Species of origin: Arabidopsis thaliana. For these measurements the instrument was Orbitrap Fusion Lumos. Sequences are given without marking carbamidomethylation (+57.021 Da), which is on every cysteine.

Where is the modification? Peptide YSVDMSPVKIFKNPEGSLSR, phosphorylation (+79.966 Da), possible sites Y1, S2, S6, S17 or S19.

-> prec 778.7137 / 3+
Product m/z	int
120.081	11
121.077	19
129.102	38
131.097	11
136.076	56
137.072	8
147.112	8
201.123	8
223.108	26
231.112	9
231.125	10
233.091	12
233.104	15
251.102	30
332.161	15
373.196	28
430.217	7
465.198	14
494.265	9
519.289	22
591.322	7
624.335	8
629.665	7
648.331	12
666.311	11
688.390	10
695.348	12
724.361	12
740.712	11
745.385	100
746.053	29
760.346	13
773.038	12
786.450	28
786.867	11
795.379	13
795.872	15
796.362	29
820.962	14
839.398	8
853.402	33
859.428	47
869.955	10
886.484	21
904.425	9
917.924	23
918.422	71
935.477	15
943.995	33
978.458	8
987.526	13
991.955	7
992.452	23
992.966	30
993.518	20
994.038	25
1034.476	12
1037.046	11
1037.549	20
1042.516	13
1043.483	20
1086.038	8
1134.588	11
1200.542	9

The site that agrees with b2 at 251.102, b4 at 465.198 and y16²⁺ at 935.477 is S6 and not S2. b2 at 251.102, b4 at 465.198 and y16²⁺ at 935.477 can be explained by S6 but not by Y1. Ion evidence (y7²⁺ at 373.196, y7 at 745.385 and y14²⁺ at 786.450) fits S6, not S17. The modified residue is S6: YSVDMS(+79.97)PVKIFKNPEGSLSR.

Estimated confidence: 99%
Annotation: [(519.289, "y5"), (648.331, "y6 +E"), (745.385, "y7 +P"), (373.196, "y7²⁺"), (859.428, "y8 +N"), (430.217, "y8²⁺"), (987.526, "y9 +K"), (494.265, "y9²⁺"), (1134.588, "y10 +F"), (624.335, "y11²⁺ +I"), (688.390, "y12²⁺ +K"), (786.450, "y14²⁺ +PV"), (869.955, "y15²⁺ +S(+79.97)"), (935.477, "y16²⁺ +M"), (1042.516, "y18²⁺ +VD"), (695.348, "y18³⁺"), (1086.038, "y19²⁺ +S"), (724.361, "y19³⁺"), (251.102, "b2 +YS"), (465.198, "b4 +VD"), (1200.542, "b10"), (795.379, "b13²⁺ +FKN"), (820.962, "y15-H3PO4²⁺"), (886.484, "y16-H3PO4²⁺"), (943.995, "y17-H3PO4²⁺"), (993.518, "y18-H3PO4²⁺"), (1037.046, "y19-H3PO4²⁺"), (233.091, "b2-H2O"), (332.161, "b3-H2O"), (786.867, "b13-NH3²⁺"), (223.108, "a2"), (746.053, "parent-H3PO4³⁺"), (773.038, "parent-NH3³⁺"), (201.123, "internal-SL"), (120.081, "F immonium"), (136.076, "Y immonium"), (795.872, "b13²⁺ isotope"), (796.362, "b13²⁺ 2nd isotope"), (1037.549, "y19-H3PO4²⁺ isotope")]